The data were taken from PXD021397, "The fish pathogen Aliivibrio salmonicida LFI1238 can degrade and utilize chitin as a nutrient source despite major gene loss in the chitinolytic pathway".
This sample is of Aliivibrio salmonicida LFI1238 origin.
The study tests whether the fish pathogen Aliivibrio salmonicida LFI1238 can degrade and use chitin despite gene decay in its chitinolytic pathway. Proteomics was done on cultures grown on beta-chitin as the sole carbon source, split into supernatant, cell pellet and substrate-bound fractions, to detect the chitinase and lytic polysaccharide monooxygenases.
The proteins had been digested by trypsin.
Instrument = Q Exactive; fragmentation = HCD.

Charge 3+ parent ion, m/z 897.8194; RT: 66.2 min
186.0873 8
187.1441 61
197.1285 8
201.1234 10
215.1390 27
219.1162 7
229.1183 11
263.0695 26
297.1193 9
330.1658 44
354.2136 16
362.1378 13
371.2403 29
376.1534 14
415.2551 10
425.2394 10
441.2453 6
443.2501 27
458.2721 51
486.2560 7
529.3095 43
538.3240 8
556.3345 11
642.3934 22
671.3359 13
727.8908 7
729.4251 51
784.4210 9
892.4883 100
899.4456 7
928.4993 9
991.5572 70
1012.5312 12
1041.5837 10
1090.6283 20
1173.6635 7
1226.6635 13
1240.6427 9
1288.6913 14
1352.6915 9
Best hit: TIDLIKEDLGQIDM(ox)VVYSLASPVR
Match confidence: probable, 90%
Modifications: oxidation on M14
Elemental formula: C119H199N29O39S
Monoisotopic mass: 2690.4201 Da
Precursor mass error: +6.1 ppm
Backbone bonds with an ion: 17 of 23
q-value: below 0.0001
Protein's organism: Aliivibrio salmonicida
Observed mass: 2690.436 Da
Residues whose order the peaks leave open: T1-I2, K6-D8, G10-Q11, P22-R24
What each peak is: 892.4883 [y8], 991.5572 [y9], 187.1441 [a2], 729.4251 [y7], 458.2721 [y4], 330.1658 [b3], 529.3095 [y5], 371.2403 [y3], 215.1390 [b2], 443.2501 [b4], 263.0695 [int. DM(ox)], 642.3934 [y6], 1090.6283 [y10], 354.2136 [y3-NH3], 1288.6913 [y12-CH4SO], 376.1534 [int. IDM(ox)], 1226.6635 [b11], 362.1378 [int. DM(ox)V], 229.1183 [int. ID], 556.3345 [b5], 201.1234 [int. SL], 425.2394 [b4-H2O], 415.2551 [a4], 1041.5837 [b9], 1352.6915 [y12], 928.4993 [b8], 186.0873 [int. GQ], 197.1285 [b2-H2O], 538.3240 [b5-H2O], 1173.6635 [y11-CH4SO], 486.2560 [int. IKED], 727.8908 [b13(2+)], 441.2453 [y4-NH3]